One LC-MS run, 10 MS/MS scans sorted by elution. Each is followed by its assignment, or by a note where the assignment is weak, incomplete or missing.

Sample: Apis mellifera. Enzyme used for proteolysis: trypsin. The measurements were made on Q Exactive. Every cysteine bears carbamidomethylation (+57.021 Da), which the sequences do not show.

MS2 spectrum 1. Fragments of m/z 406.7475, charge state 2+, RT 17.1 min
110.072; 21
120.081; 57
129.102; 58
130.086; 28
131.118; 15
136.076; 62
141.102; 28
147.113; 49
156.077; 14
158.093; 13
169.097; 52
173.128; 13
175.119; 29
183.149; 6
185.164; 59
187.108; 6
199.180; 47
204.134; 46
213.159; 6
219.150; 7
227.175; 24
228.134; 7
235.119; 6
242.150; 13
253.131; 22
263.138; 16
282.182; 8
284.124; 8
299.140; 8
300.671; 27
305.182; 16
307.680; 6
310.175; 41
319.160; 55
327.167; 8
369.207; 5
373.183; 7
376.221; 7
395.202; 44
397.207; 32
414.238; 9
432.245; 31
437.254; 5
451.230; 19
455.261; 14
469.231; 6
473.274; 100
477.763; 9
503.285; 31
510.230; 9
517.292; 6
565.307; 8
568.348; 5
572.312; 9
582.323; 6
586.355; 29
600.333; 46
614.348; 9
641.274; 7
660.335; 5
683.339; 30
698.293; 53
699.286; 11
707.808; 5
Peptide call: VIPALDGK
P(correct): 0.99
Next best: n/a
Mods: none
Monoisotopic mass: 811.4804 Da
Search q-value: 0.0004
Species: Apis mellifera
Peak annotations:
  185.16 a2
  129.10 y1-H2O
  319.16 y3
  147.11 y1
  204.13 y2
  600.33 y6
  397.21 internal PALD
  432.25 y4
  503.29 y5
  130.09 y1-NH3
  300.67 y6(2+)
  414.24 y4-H2O
  282.18 internal IPA
  187.11 y2-NH3
  213.16 b2
  582.32 y6-H2O

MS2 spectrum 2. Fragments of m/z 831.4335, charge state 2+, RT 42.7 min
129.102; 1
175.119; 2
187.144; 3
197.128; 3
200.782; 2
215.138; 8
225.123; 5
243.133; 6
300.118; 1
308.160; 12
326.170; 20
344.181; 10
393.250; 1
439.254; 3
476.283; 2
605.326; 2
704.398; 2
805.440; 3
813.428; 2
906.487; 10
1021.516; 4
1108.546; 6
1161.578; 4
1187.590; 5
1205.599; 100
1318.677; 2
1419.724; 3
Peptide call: EITIPSDTTVETTVR
P(correct): 0.99
Next best: n/a
Mods: none
Monoisotopic mass: 1660.8519 Da
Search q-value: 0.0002
Species: Apis mellifera
Peak annotations:
  1205.60 y11
  326.17 b3-H2O
  344.18 b3
  906.49 y8
  215.14 a2
  243.13 b2
  1108.55 y10
  1187.59 y11-H2O
  225.12 b2-H2O
  1021.52 y9
  1419.72 y13
  805.44 y7
  439.25 b4-H2O
  704.40 y6
  476.28 y4
  175.12 y1
  1318.68 y12
  605.33 y5
  300.12 internal PSD

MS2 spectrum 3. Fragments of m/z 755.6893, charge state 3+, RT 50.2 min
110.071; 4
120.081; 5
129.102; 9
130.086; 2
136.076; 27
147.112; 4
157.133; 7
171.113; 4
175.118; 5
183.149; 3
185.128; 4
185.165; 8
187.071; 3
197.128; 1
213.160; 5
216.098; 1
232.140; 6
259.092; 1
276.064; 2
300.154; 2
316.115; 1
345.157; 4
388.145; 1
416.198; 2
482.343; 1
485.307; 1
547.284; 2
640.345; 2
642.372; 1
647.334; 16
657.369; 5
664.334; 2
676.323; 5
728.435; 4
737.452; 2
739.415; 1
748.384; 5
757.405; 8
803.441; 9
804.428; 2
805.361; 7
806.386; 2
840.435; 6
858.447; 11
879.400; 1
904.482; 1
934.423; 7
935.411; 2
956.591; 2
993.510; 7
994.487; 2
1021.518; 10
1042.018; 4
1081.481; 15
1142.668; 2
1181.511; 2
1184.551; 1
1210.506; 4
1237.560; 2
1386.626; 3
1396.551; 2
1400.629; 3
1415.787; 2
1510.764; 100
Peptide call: LVLCDTYYSDMTPTTSNKR
P(correct): 0.90
Next best: n/a
Mods: only the fixed ones
Monoisotopic mass: 2264.0453 Da
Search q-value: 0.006
Species: Apis mellifera
Peak annotations:
  136.08 immonium Y
  803.44 y7
  185.17 a2
  175.12 y1
  213.16 b2
  1400.63 y12
  1237.56 y11
  904.48 y8

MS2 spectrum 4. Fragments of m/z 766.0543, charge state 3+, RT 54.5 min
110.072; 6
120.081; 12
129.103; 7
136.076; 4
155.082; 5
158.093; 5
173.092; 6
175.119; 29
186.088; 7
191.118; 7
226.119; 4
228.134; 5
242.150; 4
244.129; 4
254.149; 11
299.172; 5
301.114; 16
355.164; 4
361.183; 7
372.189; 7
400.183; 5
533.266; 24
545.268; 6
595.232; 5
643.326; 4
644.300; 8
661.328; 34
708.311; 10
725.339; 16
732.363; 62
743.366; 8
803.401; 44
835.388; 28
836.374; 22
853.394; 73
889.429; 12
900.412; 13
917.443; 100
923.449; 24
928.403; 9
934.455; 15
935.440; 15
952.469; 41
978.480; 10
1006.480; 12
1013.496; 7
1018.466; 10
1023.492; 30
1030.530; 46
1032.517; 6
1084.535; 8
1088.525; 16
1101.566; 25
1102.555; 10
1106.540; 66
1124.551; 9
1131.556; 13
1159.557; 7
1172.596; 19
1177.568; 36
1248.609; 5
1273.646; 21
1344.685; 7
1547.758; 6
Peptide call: QAM[Oxidation]HQLQVATAALNAAQATADR
P(correct): 0.98
Next best: n/a
Mods: oxidation on M3
Monoisotopic mass: 2295.1390 Da
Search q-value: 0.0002
Species: Apis mellifera
Peak annotations:
  917.44 y9
  853.39 b7
  1106.54 b10-H2O
  732.36 y7
  1030.53 y10
  803.40 y8
  952.47 b8
  1177.57 b11-H2O
  661.33 y6
  1023.49 b9
  175.12 y1
  835.39 b7-H2O
  1101.57 y11
  533.27 y5
  836.37 b7-NH3
  1273.65 y13
  1172.60 y12
  725.34 b6
  935.44 b8-NH3
  934.46 b8-H2O
  900.41 y9-NH3
  1006.48 b9-NH3
  708.31 b6-NH3
  1124.55 b10
  1084.54 y21(2+)
  644.30 y6-NH3
  372.19 internal AQAT
  361.18 y3
  1344.69 y14
  186.09 internal NA
  1013.50 y10-NH3
  173.09 internal AT
  1547.76 b15-NH3
  110.07 immonium H
  155.08 internal AT-H2O
  299.17 internal QVA
  1248.61 b12-H2O
  595.23 b5-NH3
  228.13 internal QV
  158.09 y1-NH3
  226.12 internal ATA-H2O
  244.13 internal ATA
  242.15 internal QL

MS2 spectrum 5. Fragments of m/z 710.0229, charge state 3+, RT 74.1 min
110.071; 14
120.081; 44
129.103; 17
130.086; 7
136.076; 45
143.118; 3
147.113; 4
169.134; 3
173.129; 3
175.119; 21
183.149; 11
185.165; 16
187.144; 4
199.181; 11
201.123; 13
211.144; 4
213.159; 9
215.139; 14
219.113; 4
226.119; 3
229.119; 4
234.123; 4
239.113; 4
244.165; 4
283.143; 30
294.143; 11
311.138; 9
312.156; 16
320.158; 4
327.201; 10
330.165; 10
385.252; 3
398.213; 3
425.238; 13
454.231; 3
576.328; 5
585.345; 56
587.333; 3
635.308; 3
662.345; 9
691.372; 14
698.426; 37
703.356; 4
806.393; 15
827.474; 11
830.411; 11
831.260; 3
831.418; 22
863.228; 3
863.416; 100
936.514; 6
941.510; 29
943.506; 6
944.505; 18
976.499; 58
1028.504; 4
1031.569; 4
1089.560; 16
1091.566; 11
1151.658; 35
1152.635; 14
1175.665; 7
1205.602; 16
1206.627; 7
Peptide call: YFTAFMDTPLNELPANKR
P(correct): 0.90
Next best: n/a
Mods: none
Monoisotopic mass: 2127.0459 Da
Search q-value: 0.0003
Species: Apis mellifera
Peak annotations:
  585.35 y5
  136.08 immonium Y
  120.08 immonium F
  698.43 y6
  1151.66 y10
  283.14 a2
  941.51 y8
  175.12 y1
  827.47 y7
  311.14 b2
  576.33 y10(2+)
  320.16 internal FTA
  454.23 internal PLNE

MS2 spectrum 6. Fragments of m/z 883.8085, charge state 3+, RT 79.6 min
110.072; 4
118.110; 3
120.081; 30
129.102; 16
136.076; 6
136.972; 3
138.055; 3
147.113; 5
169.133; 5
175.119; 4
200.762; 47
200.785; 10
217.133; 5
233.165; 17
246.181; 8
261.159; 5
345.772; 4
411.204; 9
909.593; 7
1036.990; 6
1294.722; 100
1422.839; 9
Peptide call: FLSDYGLTSATAKPQCPALVGLAIR
P(correct): 0.60
Next best: n/a
Peak annotations:
  1294.72 y12
  120.08 immonium F
  233.17 a2
  1422.84 y13
  909.59 y9
  136.08 immonium Y
  261.16 b2
  175.12 y1

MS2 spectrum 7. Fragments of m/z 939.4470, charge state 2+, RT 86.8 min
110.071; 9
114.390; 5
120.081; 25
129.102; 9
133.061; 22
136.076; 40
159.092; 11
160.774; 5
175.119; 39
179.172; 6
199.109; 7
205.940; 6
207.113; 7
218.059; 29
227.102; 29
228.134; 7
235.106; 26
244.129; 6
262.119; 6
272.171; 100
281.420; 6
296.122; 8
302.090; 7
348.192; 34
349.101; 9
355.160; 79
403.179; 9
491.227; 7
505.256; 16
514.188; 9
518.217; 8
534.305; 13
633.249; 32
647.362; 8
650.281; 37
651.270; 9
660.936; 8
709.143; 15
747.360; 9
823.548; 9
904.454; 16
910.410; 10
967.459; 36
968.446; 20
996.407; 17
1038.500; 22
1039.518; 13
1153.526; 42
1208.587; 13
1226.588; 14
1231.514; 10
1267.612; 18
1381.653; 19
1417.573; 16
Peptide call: SFLIWVQNMQEDDPR
P(correct): 0.90
Next best: n/a
Mods: none
Monoisotopic mass: 1876.8778 Da
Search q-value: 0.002
Species: Apis mellifera
Peak annotations:
  272.17 y2
  175.12 y1
  348.19 b3
  235.11 b2
  120.08 immonium F
  159.09 immonium W
  1231.51 y10
  647.36 b5
  207.11 a2

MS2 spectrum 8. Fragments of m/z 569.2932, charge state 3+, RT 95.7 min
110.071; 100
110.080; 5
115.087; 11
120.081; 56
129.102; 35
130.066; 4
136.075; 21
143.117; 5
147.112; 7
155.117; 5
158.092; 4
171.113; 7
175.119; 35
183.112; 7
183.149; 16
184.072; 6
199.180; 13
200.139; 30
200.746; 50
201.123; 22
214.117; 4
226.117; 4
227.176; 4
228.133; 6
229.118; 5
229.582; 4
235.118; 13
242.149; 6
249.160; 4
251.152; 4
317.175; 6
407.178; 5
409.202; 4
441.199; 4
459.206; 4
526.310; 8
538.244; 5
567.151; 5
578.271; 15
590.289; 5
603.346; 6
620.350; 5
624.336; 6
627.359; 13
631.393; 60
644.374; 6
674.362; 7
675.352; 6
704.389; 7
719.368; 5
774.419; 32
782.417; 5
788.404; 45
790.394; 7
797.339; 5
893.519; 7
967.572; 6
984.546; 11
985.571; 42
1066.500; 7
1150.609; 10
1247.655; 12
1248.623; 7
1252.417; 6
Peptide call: HPSHPPCYVPIFVR
P(correct): 0.90
Next best: n/a
Mods: only the fixed ones
Monoisotopic mass: 1704.8559 Da
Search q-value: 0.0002
Species: Apis mellifera
Peak annotations:
  110.07 immonium H
  631.39 y5
  120.08 immonium F
  175.12 y1
  136.08 immonium Y
  235.12 b2
  1247.66 y10
  1150.61 y9
  893.52 y7
  624.34 y10(2+)
  407.18 b7(2+)
  538.24 b9(2+)
  441.20 b4-H2O
  158.09 y1-NH3
  459.21 b4

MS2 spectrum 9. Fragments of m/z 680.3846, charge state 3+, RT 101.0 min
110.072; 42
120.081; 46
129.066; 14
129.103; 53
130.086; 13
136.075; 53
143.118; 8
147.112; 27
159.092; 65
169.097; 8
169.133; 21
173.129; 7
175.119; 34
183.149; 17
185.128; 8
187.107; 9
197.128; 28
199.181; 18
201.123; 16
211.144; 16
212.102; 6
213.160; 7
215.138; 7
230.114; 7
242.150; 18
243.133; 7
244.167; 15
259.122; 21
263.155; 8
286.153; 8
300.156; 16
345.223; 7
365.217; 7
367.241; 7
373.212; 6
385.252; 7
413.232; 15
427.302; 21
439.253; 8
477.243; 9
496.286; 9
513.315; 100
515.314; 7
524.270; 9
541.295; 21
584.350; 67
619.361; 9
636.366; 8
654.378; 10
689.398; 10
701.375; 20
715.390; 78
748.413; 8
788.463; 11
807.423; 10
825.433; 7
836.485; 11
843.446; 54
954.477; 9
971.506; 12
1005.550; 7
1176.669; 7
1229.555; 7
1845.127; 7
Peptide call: QIIEGLLSLTQQMAPLRQ
P(correct): 0.90
Next best: n/a
Mods: none
Monoisotopic mass: 2038.1245 Da
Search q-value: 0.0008
Species: Apis mellifera
Peak annotations:
  513.32 y4
  715.39 y6
  584.35 y5
  843.45 y7
  541.30 b5
  242.15 b2
  300.16 internal IEG
  129.07 y1-H2O
  971.51 y8
  836.49 b8-H2O
  654.38 b6
  496.29 y4-NH3
  524.27 b5-NH3
  954.48 y8-NH3
  636.37 b6-H2O
  286.15 y2-NH3

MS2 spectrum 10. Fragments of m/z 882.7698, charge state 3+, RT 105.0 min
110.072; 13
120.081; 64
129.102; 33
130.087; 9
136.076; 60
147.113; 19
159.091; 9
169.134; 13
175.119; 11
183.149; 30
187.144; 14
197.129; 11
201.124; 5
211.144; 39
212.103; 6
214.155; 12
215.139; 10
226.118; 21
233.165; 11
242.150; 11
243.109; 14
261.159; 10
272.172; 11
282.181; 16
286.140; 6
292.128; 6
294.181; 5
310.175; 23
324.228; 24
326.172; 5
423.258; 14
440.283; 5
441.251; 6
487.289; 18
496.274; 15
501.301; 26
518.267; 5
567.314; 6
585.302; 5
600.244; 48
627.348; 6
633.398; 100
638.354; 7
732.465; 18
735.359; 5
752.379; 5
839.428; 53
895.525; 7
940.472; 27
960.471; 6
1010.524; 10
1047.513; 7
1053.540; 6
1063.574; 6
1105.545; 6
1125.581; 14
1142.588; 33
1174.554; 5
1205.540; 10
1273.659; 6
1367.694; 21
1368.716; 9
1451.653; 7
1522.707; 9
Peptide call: LGDPIAANMYQAEFDDYVPLLYK
P(correct): 0.90
Next best: n/a
Mods: none
Monoisotopic mass: 2645.2723 Da
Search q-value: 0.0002
Species: Apis mellifera
Peak annotations:
  633.40 y5
  120.08 immonium F
  136.08 immonium Y
  129.10 y1-H2O
  324.23 internal PLL
  310.18 y2
  147.11 y1
  487.29 internal PLLY
  732.47 y6
  282.18 internal PIA
  496.27 b5
  1125.58 y9
  423.26 y3
  130.09 y1-NH3
  638.35 b7
  895.53 y7
  567.31 b6
  286.14 b3
  735.36 b8-NH3
  326.17 internal DPI
  1174.55 b11